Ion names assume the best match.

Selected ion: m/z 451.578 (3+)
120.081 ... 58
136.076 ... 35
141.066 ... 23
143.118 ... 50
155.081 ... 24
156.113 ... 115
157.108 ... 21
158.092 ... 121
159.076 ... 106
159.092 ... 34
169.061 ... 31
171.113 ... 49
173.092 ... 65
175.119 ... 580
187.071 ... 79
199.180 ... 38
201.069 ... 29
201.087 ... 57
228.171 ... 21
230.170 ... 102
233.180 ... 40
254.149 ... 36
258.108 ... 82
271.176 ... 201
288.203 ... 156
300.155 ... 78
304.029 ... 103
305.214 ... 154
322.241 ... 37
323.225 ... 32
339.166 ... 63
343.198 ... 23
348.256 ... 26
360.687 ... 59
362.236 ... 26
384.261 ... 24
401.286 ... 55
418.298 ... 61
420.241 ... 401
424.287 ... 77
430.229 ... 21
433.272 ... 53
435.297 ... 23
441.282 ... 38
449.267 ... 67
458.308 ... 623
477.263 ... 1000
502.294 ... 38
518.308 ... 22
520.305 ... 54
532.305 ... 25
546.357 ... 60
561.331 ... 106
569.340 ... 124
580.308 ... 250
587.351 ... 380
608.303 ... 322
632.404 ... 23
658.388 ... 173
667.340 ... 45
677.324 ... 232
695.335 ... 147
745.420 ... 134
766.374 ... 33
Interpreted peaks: y1+ at 175.119; y2+ at 288.203; y3+ at 401.286; y4+ at 458.308; y5+ at 587.351; y6+ at 658.388; y7+ at 745.420; b1+ at 420.241; b2+ at 477.263; b3+ at 608.303; b4+ at 695.335; b5+ at 766.374; y1-H2O+ at 157.108; y1-NH3+ at 158.092; y2-NH3+ at 271.176; y3-NH3+ at 384.261; y4-NH3+ at 441.282; y5-H2O+ at 569.340; b4-H2O+ at 677.324; a2+ at 449.267; a3+ at 580.308; a4+ at 667.340; int(SA-H2O) at 141.066; int(GL-CO) at 143.118; int(SA) at 159.076; int(EG-H2O) at 169.061; int(GL) at 171.113; int(AE-CO) at 173.092; int(EG) at 187.071; int(AE) at 201.087; int(AEG) at 258.108; int(EGL) at 300.155; intact tag at 305.214
First choice: [TMTpro]-DGMSAEGLLR [near certain]
Modifications: a TMTpro tag on the N-terminus
Molecular formula: C50[13C]7H98N14[15N]2O19S
Matched intensity: 80%
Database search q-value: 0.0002
Species: Rattus norvegicus
Observed mass: 1351.712 Da

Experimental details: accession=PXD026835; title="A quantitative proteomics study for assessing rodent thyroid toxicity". The analysed material came from Rattus norvegicus. Tissue lysed in RIPA buffer with inhibitors; SP3 digestion with trypsin; TMTpro 16-plex labelling; two fractions; nano-LC (UltiMate 3000, NanoMate ESI) on Q Exactive HF, top-15 data-dependent acquisition. Sample conditions: strain: Wistar (RjHan:WI), male; material: liver; fraction: 2. Proteins were cut into peptides with trypsin. Peptides were fragmented with HCD and the spectra were recorded on Q Exactive HF.